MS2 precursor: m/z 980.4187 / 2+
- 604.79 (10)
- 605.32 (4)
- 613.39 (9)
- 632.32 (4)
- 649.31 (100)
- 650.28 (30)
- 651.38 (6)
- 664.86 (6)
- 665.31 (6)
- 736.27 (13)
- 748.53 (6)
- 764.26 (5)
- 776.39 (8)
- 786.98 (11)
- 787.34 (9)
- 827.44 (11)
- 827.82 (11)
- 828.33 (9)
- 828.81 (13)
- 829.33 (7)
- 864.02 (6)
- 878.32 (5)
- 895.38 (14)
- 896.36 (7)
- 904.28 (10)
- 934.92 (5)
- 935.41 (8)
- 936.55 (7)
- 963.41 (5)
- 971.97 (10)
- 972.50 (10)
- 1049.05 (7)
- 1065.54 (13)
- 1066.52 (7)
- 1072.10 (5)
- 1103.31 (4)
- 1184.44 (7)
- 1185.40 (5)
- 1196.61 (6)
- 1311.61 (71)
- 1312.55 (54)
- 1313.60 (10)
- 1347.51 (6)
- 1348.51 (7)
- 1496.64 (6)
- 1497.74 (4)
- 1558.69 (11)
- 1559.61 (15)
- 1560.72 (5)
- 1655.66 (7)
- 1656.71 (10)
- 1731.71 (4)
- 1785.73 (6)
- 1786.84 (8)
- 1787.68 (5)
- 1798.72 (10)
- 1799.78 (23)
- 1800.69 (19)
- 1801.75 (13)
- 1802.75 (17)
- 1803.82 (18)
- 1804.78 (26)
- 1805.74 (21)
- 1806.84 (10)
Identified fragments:
  649.31 y5+
  1311.61 b8+
  1312.55 b8+ 13C
  650.28 y5+ 13C
  895.38 y7+
  1065.54 b6+
  1558.69 y12+
  1656.71 b11+
  613.39 b3+
  776.39 b4+
  1066.52 b6+ 13C
  1184.44 y9+
  896.36 y7+ 13C
  748.53 a4+
  665.31 y10-H2O++
  1347.51 y10+
  1496.64 b10+
  1785.73 b12+
  1196.61 b7+
  1185.40 y9+ 13C
  878.32 y7-NH3+
  764.26 y6+
  1497.74 b10+ 13C
  632.32 y5-NH3+
Sequence: (tmtpro)-PPNYC(cam)EMDGQC(cam)ER
Chance of being right: 0.99
Elemental formula: C73[13C]7H123N21[15N]2O28S3; Monoisotopic mass: 1958.8246 Da; Explained intensity: 50%; Cleavages seen: 9 of 12; Specificity: one end was not made by the enzyme

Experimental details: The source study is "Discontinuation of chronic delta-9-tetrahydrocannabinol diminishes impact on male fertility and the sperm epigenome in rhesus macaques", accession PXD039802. Species of origin: Macaca mulatta. Cleavage enzyme: trypsin. Instrument for these spectra: Orbitrap Fusion. Fragment tolerance: 0.5 m/z.